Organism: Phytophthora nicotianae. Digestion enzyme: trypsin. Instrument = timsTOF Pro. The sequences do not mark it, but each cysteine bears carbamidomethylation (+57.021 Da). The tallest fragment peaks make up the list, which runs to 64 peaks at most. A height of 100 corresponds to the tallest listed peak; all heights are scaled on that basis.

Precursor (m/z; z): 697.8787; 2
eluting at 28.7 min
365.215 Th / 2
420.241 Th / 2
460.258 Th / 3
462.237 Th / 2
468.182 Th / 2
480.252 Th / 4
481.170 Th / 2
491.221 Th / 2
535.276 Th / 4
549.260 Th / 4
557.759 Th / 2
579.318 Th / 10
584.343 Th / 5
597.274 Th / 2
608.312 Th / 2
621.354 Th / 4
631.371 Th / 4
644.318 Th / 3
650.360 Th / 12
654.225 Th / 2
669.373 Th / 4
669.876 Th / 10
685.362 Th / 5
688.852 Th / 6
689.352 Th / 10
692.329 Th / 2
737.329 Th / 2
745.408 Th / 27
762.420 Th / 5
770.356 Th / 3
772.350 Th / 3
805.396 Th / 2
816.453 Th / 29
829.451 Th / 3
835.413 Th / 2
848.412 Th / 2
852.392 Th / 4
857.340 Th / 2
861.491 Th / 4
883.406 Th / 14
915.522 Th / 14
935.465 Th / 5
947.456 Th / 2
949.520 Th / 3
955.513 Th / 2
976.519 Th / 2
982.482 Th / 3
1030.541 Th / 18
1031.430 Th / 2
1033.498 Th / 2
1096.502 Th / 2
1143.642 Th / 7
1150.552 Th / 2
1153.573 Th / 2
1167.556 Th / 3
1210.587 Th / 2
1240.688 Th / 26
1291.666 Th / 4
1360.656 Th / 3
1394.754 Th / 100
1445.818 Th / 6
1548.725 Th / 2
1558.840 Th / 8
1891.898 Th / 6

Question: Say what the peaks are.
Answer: 420.241 y4 | 535.276 y5 +D | 745.408 y7 +PI | 816.453 y8 +A | 915.522 y9 +V | 1030.541 y10 +D | 1143.642 y11 +I | 1240.688 y12 +P | 669.373 y13 2+ +P | 365.215 b4 | 480.252 b5 +D | 579.318 b6 +V | 650.360 b7 +A | 462.237 b5-H2O | 1394.754 parent

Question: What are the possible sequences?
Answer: GPPIDVAPIDVSSK - 99%